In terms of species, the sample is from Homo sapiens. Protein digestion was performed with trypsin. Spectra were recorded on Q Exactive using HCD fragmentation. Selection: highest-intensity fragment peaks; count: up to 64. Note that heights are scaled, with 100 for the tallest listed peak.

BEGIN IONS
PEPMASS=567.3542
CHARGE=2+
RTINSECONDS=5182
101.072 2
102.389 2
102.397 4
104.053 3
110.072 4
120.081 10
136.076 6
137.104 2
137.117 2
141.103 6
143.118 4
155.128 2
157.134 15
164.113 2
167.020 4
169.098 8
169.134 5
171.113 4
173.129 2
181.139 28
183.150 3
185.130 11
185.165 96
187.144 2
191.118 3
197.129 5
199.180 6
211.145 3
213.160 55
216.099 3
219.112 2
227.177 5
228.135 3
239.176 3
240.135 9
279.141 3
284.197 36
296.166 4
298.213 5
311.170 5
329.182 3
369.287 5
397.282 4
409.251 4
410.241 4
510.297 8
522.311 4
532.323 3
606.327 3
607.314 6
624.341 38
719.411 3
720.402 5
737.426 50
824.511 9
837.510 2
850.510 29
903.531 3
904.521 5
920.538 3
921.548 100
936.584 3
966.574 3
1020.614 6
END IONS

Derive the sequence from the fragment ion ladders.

The uncharged mass of the precursor at m/z 567.3542 (2+) is 1132.694 Da.

Beginning at water plus a proton (19.018), read the y ions from the C-terminus:
y1 181.139: +162.121 = R(+6.02)
y2 296.166: +115.027 = D
y3 409.251: +113.085 = L/I
y4 510.297: +101.046 = T
y5 624.341: +114.044 = N
y6 737.426: +113.085 = L/I
y7 850.510: +113.084 = L/I
y8 921.548: +71.038 = A
y9 1020.614: +99.066 = V
Delta (MH+ - last y): 113.09 = L/I

Stepping through the b ions from the N-terminus, beginning from a proton (1.007):
b2 213.160: +212.153 = a mass that would fit L/I + V
b3 284.197: +71.037 = A
b4 397.282: +113.085 = L/I

Assigned peptide LVALLNTLDR[Label:13C(6)], theoretical mass 1132.691 Da. Telling L from I takes more than these masses.

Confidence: 99%
Assigned peaks:
* 143.118 = VA-CO internal
* 157.134 = AL-CO internal
* 164.113 = y1-NH3
* 171.113 = VA internal
* 181.139 = y1
* 185.130 = AL internal
* 185.165 = a2
* 199.180 = LL-CO internal
* 213.160 = b2
* 216.099 = NT internal
* 227.177 = LL internal
* 228.135 = LN internal
* 279.141 = y2-NH3
* 284.197 = b3
* 296.166 = y2
* 298.213 = ALL internal
* 311.170 = LNT-H2O internal
* 329.182 = LNT internal
* 369.287 = a4
* 397.282 = b4
* 409.251 = y3
* 510.297 = y4
* 606.327 = y5-H2O
* 607.314 = y5-NH3
* 624.341 = y5
* 719.411 = y6-H2O
* 720.402 = y6-NH3
* 737.426 = y6
* 850.510 = y7
* 903.531 = y8-H2O
* 904.521 = y8-NH3
* 921.548 = y8
* 1020.614 = y9